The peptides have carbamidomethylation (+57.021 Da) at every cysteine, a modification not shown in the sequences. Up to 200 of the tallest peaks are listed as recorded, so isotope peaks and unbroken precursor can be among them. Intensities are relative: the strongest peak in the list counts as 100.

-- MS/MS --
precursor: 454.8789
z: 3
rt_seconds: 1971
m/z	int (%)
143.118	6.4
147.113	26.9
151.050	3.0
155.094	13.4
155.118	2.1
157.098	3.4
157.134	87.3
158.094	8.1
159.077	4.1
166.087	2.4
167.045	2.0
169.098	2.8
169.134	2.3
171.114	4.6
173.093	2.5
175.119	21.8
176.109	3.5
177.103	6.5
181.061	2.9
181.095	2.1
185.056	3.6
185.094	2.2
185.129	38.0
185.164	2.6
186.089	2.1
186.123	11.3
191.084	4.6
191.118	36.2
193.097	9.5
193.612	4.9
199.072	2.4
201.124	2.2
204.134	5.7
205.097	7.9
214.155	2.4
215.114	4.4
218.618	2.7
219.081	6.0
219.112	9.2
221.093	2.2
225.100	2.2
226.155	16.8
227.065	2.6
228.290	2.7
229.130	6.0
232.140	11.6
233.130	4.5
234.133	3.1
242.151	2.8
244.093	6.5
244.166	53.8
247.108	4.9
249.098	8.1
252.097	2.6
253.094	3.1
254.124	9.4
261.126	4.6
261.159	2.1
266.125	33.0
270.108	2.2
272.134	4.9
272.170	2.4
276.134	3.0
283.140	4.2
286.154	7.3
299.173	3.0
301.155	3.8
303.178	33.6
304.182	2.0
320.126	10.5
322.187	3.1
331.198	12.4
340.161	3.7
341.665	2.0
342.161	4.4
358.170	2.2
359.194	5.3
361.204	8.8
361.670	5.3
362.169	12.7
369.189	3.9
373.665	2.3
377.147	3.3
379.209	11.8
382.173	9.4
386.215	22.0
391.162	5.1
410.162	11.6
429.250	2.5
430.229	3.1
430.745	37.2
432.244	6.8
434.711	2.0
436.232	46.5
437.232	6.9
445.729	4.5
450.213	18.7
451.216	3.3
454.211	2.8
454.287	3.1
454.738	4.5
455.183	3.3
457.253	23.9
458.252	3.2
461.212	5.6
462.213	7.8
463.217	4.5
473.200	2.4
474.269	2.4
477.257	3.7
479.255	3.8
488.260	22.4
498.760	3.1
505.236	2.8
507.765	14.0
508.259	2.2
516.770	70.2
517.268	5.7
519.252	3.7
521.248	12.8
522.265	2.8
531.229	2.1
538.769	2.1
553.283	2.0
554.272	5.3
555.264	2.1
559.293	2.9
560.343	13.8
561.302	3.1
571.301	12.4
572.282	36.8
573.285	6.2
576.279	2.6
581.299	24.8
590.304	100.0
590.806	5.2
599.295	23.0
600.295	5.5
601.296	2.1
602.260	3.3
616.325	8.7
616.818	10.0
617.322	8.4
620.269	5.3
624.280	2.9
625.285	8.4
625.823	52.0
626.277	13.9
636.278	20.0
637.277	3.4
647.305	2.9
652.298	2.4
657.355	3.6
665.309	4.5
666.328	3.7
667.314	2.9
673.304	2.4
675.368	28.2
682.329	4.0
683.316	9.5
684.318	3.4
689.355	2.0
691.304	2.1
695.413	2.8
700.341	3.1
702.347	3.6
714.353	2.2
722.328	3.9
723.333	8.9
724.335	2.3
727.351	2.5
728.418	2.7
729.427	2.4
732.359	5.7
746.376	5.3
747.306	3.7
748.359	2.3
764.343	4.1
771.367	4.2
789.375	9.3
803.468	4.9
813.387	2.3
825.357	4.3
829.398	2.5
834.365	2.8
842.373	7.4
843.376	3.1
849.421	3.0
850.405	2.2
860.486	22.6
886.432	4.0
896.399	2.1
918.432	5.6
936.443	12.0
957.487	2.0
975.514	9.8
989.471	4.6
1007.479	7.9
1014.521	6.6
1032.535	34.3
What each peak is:
  436.232 b4+
  572.282 y6-CH4SO+
  303.178 y3+
  266.125 b2+
  457.253 y5-CH4SO+
  599.295 b5+
  386.215 y4-CH4SO+
  175.119 y1+
  636.278 y6+
  450.213 y4+
  521.248 y5+
  571.301 a5+
  379.209 b3+
  232.140 y2+
  158.094 y1-NH3+
  249.098 b2-NH3+
  842.373 b7+
  286.154 y3-NH3+
  437.232 b4+ iso1
  573.285 y6-CH4SO+ iso1
  229.130 y5-CH4SO++
  600.295 b5+ iso1
  261.126 y5++
  215.114 y2-NH3+
  825.357 b7-NH3+
  764.343 y7+
  747.306 y7-NH3+
  637.277 y6+ iso1
  451.216 y4+ iso1
  458.252 y5-CH4SO+ iso1
  843.376 b7+ iso1
  700.341 y7-CH4SO+
  218.618 b4++
  727.351 b6+
  373.665 y7-H2O++
  896.399 b8-NH3+
  601.296 b5+ iso2
  304.182 y3+ iso1
Sequence: HQLGYQDAM(ox)AGR, probability 0.99
Mods: oxidation on M9
Molecular formula: C56H87N19O19S
Intensity explained: 25%
Neutral mass: 1361.615 Da
Order not shown by the fragments: H1-Q2
Probably co-isolated: LAFGDGKDKTSPK, 3+, precursor 455.24. Ions: y1+ 147.113, b2+ 185.129, y2+ 244.166, y3+ 331.198, y4+ 432.244, y5+ 560.343, y6+ 675.368, y7+ 803.468, y8+ 860.486, y9+ 975.514, y10+ 1032.535

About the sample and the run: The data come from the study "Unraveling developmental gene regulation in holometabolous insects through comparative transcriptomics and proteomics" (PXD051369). Sample origin: Bombyx mori. Conditions of this sample: material: whole animal; time: egg, freshly laid (white); stage: egg. Digest: trypsin. Fragmentation was carried out by HCD, with Orbitrap Exploris 480 as the instrument.